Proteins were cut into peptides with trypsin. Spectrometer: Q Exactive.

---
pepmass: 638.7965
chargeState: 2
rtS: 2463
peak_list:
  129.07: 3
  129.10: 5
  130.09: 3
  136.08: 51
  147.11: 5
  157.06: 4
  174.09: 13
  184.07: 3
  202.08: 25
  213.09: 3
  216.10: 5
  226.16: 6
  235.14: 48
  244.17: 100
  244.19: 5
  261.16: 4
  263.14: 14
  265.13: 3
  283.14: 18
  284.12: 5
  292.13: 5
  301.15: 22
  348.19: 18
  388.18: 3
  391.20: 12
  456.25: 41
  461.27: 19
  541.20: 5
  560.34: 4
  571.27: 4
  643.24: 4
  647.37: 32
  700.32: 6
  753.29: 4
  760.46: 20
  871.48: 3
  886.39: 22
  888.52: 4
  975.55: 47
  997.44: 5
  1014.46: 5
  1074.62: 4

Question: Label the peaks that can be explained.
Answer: 129.10: y1-H2O+ | 130.09: y1-NH3+ | 136.08: imm Y | 147.11: y1+ | 213.09: internal-DP | 226.16: y2-H2O+ | 235.14: a2+ | 244.17: y2+ | 263.14: b2+ | 292.13: internal-YQ | 391.20: b3+ | 456.25: y4+ | 571.27: y5+ | 700.32: y6+ | 886.39: y7+ | 997.44: y8-NH3+ | 1014.46: y8+

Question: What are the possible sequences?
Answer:
  VYQWEDPDPK 99%
Probably mixed in: NSVSQISVLSGGK (2+), giving 202.08: b2+ | 261.16: y3+ | 301.15: b3+ | 348.19: y4+ | 388.18: b4+ | 461.27: y5+ | 560.34: y6+ | 647.37: y7+ | 760.46: y8+ | 888.52: y9+ | 975.55: y10+ | 1074.62: y11+